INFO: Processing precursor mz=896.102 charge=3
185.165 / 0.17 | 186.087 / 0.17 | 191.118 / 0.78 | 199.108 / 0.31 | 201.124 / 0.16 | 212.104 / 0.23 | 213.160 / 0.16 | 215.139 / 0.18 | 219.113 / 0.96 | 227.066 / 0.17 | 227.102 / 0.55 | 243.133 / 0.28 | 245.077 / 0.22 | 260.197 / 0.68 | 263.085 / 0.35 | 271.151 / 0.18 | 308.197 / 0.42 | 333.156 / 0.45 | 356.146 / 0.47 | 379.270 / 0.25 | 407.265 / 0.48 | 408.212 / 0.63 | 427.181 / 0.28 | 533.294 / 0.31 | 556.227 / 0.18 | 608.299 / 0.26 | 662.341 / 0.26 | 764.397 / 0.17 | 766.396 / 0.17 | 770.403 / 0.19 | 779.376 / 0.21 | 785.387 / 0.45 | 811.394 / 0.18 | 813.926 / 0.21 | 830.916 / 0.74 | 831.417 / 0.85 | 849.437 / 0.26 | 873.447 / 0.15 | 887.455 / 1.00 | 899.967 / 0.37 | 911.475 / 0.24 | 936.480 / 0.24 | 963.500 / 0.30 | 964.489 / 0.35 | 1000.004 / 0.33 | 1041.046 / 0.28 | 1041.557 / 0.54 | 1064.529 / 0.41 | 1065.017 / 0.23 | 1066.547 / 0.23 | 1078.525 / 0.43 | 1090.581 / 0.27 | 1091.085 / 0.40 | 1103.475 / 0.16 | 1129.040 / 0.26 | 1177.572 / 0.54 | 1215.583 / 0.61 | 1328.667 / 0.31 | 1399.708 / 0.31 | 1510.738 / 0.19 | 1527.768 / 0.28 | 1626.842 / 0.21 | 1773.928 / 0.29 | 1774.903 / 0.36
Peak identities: 260.197 y2 +LK | 533.294 y5 +GTD | 662.341 y6 +E | 963.500 y9 +STI | 1078.525 y10 +D | 1215.583 y11 +H | 608.299 y11++ | 1328.667 y12 +L | 1399.708 y13 +A | 1527.768 y14 +Q | 764.397 y14++ | 1626.842 y15 +V | 813.926 y15++ | 849.437 y16++ +A | 899.967 y17++ +T | 964.489 y18++ +E | 1000.004 y19++ +A | 1064.529 y20++ +E | 1129.040 y21++ +E | 1177.572 y22++ +P | 785.387 y22+++ | 219.113 b2 +FA | 333.156 b3 +N | 1510.738 y14-NH3 | 191.118 a2 | 186.087 internal AN | 199.108 internal PE-CO | 212.104 internal NP | 215.139 internal TI | 227.102 internal PE | 243.133 internal IE | 356.146 internal PEE | 427.181 internal PEEA | 556.227 internal PEEAE
Interpretation: FANPEEAETAVQALHDSTIEGTDLK
P(correct): 0.99
Matched intensity: 55%
Observed mass: 2685.284 Da

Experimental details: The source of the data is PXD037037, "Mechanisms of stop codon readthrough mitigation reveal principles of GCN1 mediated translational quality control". Species in the dataset: Caenorhabditis elegans and Homo sapiens. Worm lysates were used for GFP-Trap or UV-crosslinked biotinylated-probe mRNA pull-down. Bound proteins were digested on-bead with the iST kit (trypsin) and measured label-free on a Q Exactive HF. Proteolysis: trypsin. Acquired on Q Exactive HF with HCD.